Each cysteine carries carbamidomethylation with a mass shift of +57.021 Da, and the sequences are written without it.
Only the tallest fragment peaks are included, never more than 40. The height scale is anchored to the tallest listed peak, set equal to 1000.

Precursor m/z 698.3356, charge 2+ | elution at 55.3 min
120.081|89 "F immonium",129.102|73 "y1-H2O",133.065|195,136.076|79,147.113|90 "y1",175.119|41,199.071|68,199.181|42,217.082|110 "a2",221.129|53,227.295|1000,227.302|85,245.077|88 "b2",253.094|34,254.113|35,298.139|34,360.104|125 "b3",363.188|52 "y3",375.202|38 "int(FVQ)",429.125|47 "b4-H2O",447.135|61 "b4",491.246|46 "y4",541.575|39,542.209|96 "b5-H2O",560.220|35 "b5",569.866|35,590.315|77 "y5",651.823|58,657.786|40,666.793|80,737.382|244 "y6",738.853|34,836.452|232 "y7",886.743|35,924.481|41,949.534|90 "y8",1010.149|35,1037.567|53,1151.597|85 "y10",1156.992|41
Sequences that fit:
* N[Deamidated]EDSLVFVQTDK, probability 0.99
Modifications: deamidation on N1 | Share of listed intensity explained: 44% | Bonds covered: 9 of 11 | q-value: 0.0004 | Protein's organism: Homo sapiens | Neutral mass: 1394.657 Da | Residues the ladder does not order: N1-E2, T10-D11

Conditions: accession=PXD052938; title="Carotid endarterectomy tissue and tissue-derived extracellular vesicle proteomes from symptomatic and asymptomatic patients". Organism of origin: Homo sapiens. Digest: trypsin. The instrument in this experiment was Orbitrap Exploris 480; ions were fragmented by HCD.